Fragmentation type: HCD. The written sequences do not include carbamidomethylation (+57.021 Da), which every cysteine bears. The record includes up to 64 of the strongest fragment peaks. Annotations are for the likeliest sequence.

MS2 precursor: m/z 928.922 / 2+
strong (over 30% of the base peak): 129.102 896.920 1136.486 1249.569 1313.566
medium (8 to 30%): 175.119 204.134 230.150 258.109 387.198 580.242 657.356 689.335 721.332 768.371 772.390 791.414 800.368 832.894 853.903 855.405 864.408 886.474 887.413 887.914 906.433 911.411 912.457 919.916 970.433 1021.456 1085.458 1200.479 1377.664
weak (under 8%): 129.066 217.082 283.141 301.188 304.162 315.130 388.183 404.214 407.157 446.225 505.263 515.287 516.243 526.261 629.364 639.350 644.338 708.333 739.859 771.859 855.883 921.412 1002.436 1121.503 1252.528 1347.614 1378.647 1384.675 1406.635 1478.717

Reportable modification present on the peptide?
Yes, this peptide has oxidation on M14.

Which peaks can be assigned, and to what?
{"175.119": "y1 +R", "304.162": "y2 +E", "580.242": "y4 +EM(ox)", "708.333": "y5 +K", "855.405": "y6 +F", "970.433": "y7 +D", "1085.458": "y8 +D", "1200.479": "y9 +D", "1313.566": "y10 +L", "721.332": "y11^2+ +K", "771.859": "y12^2+ +T", "800.368": "y13^2+ +G", "129.066": "b2 +GA", "258.109": "b3 +E", "315.130": "b4 +G", "657.356": "b7 +TKL", "772.390": "b8 +D", "887.413": "b9 +D", "1002.436": "b10 +D", "1406.635": "b13 +FKE", "387.198": "y3-64", "516.243": "y4-64", "644.338": "y5-64", "906.433": "y7-64", "1021.456": "y8-64", "1136.486": "y9-64", "1249.569": "y10-64", "1377.664": "y11-64", "689.335": "y11-64^2+", "1478.717": "y12-64", "739.859": "y12-64^2+", "768.371": "y13-64^2+", "855.883": "y14-18^2+", "526.261": "b6-18", "639.350": "b7-18", "629.364": "a7", "1378.647": "a13", "896.920": "precursor-64^2+", "919.916": "precursor-18^2+"}

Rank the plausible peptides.
- GAEGTKLDDDFKEM(ox)ER 0.99